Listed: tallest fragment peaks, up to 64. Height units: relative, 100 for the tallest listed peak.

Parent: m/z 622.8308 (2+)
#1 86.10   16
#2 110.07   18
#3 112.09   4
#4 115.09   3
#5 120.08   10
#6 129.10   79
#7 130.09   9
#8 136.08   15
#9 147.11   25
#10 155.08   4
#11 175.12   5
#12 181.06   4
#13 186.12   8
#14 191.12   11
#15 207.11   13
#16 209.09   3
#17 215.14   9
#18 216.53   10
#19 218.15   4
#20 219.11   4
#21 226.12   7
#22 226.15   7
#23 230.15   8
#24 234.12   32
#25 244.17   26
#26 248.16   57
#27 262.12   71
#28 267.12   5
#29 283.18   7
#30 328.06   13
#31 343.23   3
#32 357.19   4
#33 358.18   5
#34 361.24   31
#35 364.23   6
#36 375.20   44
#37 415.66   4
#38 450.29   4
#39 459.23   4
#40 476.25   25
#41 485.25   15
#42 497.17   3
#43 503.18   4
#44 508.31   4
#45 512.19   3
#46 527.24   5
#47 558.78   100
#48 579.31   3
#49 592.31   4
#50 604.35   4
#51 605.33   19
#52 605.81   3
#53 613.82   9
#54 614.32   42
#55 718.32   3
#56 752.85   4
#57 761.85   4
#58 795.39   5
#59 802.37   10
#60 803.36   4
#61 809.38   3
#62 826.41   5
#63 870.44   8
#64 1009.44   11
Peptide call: AFRYQERFK
P(correct): 95%
PTMs: none; Monoisotopic mass: 1243.6462 Da; Explained intensity: 29%; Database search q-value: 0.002; Taxon: Mus musculus; Neutral mass: 1243.647 Da; Residues the ladder does not order: A1-F2, Y4-E6
Annotated peaks: imm(R-17) (112.09), imm(F) (120.08), y1-18 (129.10), y1-17 (130.09), imm(Y) (136.08), y1 (147.11), a2 (191.12), b2 (219.11), b3-17 (358.18), y3 (450.29), b7^2+ (476.25), precursor-18^2+ (613.82), precursor-17^2+ (614.32), b6 (795.39), y6 (870.44)

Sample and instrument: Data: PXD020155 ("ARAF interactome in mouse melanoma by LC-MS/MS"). The biological material was derived from Mus musculus. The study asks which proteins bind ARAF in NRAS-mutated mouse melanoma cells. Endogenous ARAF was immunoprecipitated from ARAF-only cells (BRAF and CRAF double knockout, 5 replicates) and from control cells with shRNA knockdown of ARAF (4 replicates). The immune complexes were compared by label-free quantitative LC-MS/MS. Conditions of this sample: strain: NRAS-mutated mouse melanoma cells; material: cultured melanoma cells; medium: HAM F-12 with 10% fetal bovine serum; extract: anti-ARAF immunoprecipitation, on-bead tryptic digest. Cleaved with trypsin. Tandem mass spectra were obtained on Q Exactive HF-X by means of HCD fragmentation.